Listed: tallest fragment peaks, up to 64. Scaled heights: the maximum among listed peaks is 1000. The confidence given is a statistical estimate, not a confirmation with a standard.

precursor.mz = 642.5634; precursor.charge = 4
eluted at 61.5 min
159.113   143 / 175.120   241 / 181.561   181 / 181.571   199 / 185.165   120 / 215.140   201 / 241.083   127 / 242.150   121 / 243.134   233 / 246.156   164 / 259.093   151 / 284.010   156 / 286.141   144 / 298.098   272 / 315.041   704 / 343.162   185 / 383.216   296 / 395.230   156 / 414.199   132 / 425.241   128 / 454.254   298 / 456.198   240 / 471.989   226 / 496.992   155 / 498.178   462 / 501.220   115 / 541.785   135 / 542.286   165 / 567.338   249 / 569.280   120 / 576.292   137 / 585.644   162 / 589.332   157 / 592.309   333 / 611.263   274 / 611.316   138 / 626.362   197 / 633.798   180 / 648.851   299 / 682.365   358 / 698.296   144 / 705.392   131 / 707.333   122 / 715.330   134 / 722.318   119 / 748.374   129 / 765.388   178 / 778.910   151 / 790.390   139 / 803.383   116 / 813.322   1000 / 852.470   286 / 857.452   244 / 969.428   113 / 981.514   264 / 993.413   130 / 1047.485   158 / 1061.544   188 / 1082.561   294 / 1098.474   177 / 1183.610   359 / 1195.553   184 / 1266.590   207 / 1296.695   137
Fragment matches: y1 (175.120) | y2 (246.156) | y3 (383.216) | y4 (454.254) | y5 (567.338) | y6 (682.365) | y7 (852.470) | y8 (981.514) | y9 (1082.561) | y9(2+) (541.785) | y10 (1183.610) | y10(2+) (592.309) | y11 (1296.695) | y11(2+) (648.851) | y12(2+) (705.392) | y13(2+) (778.910) | y15(3+) (585.644) | b2 (298.098) | b4 (498.178) | b5 (611.263) | b6 (698.296) | b7 (813.322) | b9-H2O (993.413) | internal LT (215.140) | internal EI (243.134) | internal K[Acetyl]D (286.141) | y9(2+)+i (542.286)
Proposed peptide: HC[Carbamidomethyl]AEISDPTM[Oxidation]LLTTEK[Acetyl]DLAHAR
Posterior probability: 0.99
Chemical formula: C107H175N31O38S2; Monoisotopic mass: 2566.2156 Da; Bonds covered: 18 of 21; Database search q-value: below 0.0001; Protein match: Sideroflexin FSF1 (FSF1, Q12029); Species: Saccharomyces cerevisiae; Measured neutral mass: 2566.224 Da; Order not fixed by the main ion series: H1-C2, A3-E4, P8-T9

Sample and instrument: This sample is of Saccharomyces cerevisiae origin. Experimental condition: material: cells; medium: medium lacking leucine and uracil. Cleavage enzyme: trypsin. The instrument was Orbitrap Eclipse, and the fragmentation method was HCD.